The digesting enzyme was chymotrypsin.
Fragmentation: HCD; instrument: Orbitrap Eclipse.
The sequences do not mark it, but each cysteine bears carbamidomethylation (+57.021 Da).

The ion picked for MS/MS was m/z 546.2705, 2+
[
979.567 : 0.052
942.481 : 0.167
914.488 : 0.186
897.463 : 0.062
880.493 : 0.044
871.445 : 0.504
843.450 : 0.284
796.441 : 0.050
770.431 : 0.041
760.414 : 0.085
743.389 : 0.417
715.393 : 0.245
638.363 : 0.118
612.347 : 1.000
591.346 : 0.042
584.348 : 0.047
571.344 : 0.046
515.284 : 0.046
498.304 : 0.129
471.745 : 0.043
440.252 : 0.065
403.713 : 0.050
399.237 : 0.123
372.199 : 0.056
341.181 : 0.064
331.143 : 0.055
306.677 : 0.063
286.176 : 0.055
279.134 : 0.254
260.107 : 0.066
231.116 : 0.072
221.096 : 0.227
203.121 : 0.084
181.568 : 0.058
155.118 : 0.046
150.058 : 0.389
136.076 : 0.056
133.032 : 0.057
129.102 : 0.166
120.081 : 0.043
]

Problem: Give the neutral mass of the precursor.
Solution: The m/z less the proton mass (1.00728), all multiplied by 2, is 1090.526 Da.

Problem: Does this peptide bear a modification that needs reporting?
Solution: No modification to report.

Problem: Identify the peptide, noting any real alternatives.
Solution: RLEVNMQAM
Conf.: 0.99

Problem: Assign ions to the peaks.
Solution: 150.06 -> y1, 221.10 -> y2, 260.11 -> int(MQ), 306.68 -> b5^2, 331.14 -> y3-H2O, 372.20 -> b6^2, 399.24 -> b3, 471.75 -> b8^2, 498.30 -> b4, 584.35 -> a5, 612.35 -> b5, 715.39 -> a6, 743.39 -> b6, 843.45 -> a7, 871.45 -> b7, 914.49 -> a8, 942.48 -> b8